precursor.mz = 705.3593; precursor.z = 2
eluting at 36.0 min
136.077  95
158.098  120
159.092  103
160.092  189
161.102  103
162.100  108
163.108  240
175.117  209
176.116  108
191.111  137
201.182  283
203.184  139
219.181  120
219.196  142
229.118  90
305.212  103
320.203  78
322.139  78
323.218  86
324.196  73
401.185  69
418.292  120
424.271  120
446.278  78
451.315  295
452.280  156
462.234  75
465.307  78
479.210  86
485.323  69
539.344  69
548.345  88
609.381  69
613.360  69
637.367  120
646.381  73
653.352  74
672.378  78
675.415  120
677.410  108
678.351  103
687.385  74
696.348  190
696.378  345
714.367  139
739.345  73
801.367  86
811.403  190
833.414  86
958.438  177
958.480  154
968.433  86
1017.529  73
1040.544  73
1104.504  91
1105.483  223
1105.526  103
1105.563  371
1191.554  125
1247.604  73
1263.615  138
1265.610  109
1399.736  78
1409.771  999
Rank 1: [+304.2054]-FFDSYSAIR - 98%
Error: -18.0 ppm; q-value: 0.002; Measured neutral mass: 1408.704 Da; Residues the ladder does not order: S4-Y5, S6-I8
Marked peaks:
m/z 696.378: y6
m/z 175.117: y1
m/z 811.403: y7
m/z 452.280: b1
m/z 958.480: y8
m/z 714.367: b3
m/z 678.351: y6-H2O
m/z 136.077: immonium Y
m/z 446.278: y4

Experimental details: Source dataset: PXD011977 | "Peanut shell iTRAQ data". The biological source of the sample is Arachis hypogaea. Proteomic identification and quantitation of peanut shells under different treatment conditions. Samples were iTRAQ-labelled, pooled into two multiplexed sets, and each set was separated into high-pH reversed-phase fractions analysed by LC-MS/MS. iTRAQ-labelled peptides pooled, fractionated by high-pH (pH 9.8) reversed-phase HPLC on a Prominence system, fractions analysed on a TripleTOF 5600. Conditions of this sample: run type: fraction series; material: shell; extract: high-pH reversed-phase peptide fraction; itraq channels: mixed treatment conditions. The protease used was trypsin. The mass spectrometer used for acquisition was TripleTOF 5600.